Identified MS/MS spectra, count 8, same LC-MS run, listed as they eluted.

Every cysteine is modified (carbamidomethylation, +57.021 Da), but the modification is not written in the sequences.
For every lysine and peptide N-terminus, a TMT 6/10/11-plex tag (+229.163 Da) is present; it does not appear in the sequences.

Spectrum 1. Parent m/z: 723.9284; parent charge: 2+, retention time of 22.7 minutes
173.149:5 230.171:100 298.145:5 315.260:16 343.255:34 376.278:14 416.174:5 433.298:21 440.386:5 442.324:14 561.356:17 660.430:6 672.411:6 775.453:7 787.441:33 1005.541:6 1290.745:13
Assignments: 376.278: y1 +K, 433.298: y2 +G, 561.356: y3 +Q, 660.430: y4 +V, 775.453: y5 +D, 1005.541: y7 +TE, 343.255: b1 +L, 442.324: b2 +V, 672.411: b4 +TE, 787.441: b5 +D, 315.260: a1, 230.171: whole tag
Peptide candidates:
1. LVTEDVQGK | 0.99
Calculated mass: 1445.8495 Da
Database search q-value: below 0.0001
Source protein: Small ribosomal subunit protein eS1 (rps3a, Q6PBY1)
Residues: 86-94
Order taken from the database: T3-E4

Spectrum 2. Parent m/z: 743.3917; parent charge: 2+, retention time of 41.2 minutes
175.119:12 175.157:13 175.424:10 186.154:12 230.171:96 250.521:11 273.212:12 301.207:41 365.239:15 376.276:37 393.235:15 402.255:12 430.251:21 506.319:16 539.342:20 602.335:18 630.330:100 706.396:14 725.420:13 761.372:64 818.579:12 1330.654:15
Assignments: 376.276: y1 +K, 539.342: y2 +Y, 725.420: y3 +W, 301.207: b1 +A, 430.251: b2 +E, 630.330: b4 +AE, 761.372: b5 +M, 273.212: a1, 402.255: a2, 602.335: a4, 230.171: whole tag
Peptide candidates:
1. AEAEMWYK | 0.99
Calculated mass: 1484.7739 Da
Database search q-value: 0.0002
Source protein: Keratin, type II cytoskeletal 8 (krt8, Q6NWF6)
Residues: 300-307
Order taken from the database: A3-E4

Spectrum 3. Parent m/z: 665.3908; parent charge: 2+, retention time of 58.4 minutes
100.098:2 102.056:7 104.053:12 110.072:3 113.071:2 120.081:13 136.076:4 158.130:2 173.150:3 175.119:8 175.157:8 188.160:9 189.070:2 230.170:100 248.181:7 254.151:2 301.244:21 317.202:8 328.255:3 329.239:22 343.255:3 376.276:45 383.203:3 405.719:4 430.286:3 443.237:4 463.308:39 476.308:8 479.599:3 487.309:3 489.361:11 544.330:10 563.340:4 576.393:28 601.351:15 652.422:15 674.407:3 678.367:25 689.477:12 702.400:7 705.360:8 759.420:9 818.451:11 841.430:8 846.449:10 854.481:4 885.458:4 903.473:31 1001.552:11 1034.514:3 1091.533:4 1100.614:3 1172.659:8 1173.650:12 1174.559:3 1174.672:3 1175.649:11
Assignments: 376.276: y1 +K, 489.361: y2 +L, 652.422: y3 +Y, 854.481: y5 +SD, 1001.552: y6 +F, 329.239: b1 +V, 476.308: b2 +F, 563.340: b3 +S, 678.367: b4 +D, 841.430: b5 +Y, 301.244: a1, 120.081: imm. F, 136.076: imm. Y, 230.170: whole tag
Peptide candidates:
1. VFSDYLK | 0.99
Calculated mass: 1328.7746 Da
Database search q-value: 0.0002
Source protein: Fructose-bisphosphate aldolase (aldoaa, Q803Q7)
Residues: 93-99
Order taken from the database: none

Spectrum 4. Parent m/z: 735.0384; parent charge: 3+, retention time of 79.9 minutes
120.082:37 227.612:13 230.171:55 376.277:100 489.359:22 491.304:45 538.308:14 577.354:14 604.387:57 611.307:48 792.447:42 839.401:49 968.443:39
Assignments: 376.277: y1 +K, 491.304: y2 +D, 604.387: y3 +I, 611.307: b3 +YMS, 839.401: b5 +PM, 968.443: b6 +E, 120.082: imm. F, 230.171: whole tag
Peptide candidates:
1. YMSPMEAQDFGIIDK | 0.90
Calculated mass: 2202.1107 Da
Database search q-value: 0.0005
Source protein: ATP-dependent Clp protease proteolytic subunit (clpp, Q502B9)
Residues: 200-214
Order taken from the database: Y1-S3, P4-M5, A7-I12

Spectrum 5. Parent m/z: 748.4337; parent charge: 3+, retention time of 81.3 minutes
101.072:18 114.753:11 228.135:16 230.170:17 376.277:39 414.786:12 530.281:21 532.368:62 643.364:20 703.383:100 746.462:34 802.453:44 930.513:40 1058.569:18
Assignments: 376.277: y1 +K, 532.368: y3 +GV, 746.462: y5 +VD, 703.383: b5, 802.453: b6 +V, 930.513: b7 +Q, 1058.569: b8 +Q, 228.135: int. VQ, 101.072: imm. Q, 230.170: whole tag
Peptide candidates:
1. LGSSEVQQVQLVVDGVK | 0.90
Calculated mass: 2242.2938 Da
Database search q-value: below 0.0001
Source protein: creatine kinase (ckmb, A8E5L0)
Residues: 341-357
Order taken from the database: L1-E5, V9-V12, V13-D14, G15-V16

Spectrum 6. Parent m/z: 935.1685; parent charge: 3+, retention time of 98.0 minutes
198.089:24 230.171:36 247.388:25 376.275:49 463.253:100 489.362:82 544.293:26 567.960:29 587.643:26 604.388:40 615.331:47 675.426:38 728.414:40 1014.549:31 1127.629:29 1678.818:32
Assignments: 376.275: y1 +K, 489.362: y2 +L, 604.388: y3 +D, 675.426: y4 +A, 544.293: b3 +NEA, 615.331: b4 +A, 728.414: b5 +L, 1014.549: b8 +NTA, 1127.629: b9 +L, 230.171: whole tag
Peptide candidates:
1. NEAALNTALSENASLSAELADLK | 0.90
Calculated mass: 2802.5017 Da
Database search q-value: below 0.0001
Source protein: Lamin-B2 (lmnb2, B3DFN3)
Residues: 139-161
Order taken from the database: N1-A3, N6-A8, S10-L19

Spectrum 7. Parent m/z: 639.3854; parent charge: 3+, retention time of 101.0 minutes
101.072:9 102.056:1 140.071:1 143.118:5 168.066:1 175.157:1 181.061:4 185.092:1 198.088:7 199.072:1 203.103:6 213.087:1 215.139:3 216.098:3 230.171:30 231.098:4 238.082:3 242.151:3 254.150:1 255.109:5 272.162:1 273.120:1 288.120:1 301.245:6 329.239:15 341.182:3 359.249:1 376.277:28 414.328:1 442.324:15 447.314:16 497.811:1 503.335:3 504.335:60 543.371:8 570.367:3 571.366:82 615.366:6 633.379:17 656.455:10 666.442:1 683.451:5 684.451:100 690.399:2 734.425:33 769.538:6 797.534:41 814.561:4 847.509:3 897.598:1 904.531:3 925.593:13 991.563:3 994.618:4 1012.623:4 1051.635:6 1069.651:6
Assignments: 376.277: y1 +K, 447.314: y2 +A, 504.335: y3 +G, 633.379: y4 +E, 734.425: y5 +T, 847.509: y6 +I, 904.531: y7 +G, 991.563: y8 +S, 329.239: b1 +V, 442.324: b2 +L, 571.366: b3 +E, 684.451: b4 +L, 797.534: b5 +I, 925.593: b6 +Q, 1012.623: b7 +S, 1069.651: b8 +G, 359.249: y1-NH3, 615.366: y4-H2O, 666.442: b4-H2O, 994.618: b7-H2O, 1051.635: b8-H2O, 301.245: a1, 414.328: a2, 543.371: a3, 656.455: a4, 769.538: a5, 897.598: a6, 198.088: int. QS-H2O, 203.103: int. TE-CO, 213.087: int. TE-H2O, 215.139: int. IT, 216.098: int. QS, 231.098: int. TE, 242.151: int. IQ, 254.150: int. GIT-H2O, 255.109: int. QSG-H2O, 272.162: int. GIT, 273.120: int. QSG, 288.120: int. TEG, 101.072: imm. Q, 102.056: imm. E, 230.171: whole tag
Peptide candidates:
1. VLELIQSGITEGAK | 0.99
Calculated mass: 1915.1396 Da
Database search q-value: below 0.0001
Source protein: Retinal dehydrogenase 2 (aldh1a2, Q90XS8)
Residues: 371-384
Order taken from the database: none

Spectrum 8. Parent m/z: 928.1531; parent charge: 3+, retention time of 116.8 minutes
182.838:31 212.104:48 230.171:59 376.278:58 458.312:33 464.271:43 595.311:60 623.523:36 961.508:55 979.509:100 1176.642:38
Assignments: 376.278: y1 +K, 1176.642: y8, 464.271: b2 +FS, 595.311: b3 +M, 979.509: b7, 961.508: b7-H2O, 212.104: int. PN, 230.171: whole tag
Peptide candidates:
1. FSMPSISVPNVSMPDVDFNLK | 0.90
Calculated mass: 2781.4487 Da
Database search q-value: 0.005
Source protein: AHNAK nucleoprotein (ahnak, F1QZ50)
Residues: 1189-1209
Order taken from the database: F1-S2, P4-S7, V8-M13, P14-L20

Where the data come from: Derived from Danio rerio. Tissue homogenized in urea/thiourea/CHAPS/TEAB; TCEP reduction, iodoacetamide alkylation, overnight trypsin digestion; TMT-6plex labelling and pooling; nanoLC gradient 5–95% acetonitrile, data-dependent acquisition on Q Exactive. Conditions of this sample: material: testis; time: 21 days exposure. The protein sample was treated with trypsin for digestion. Measured on Q Exactive.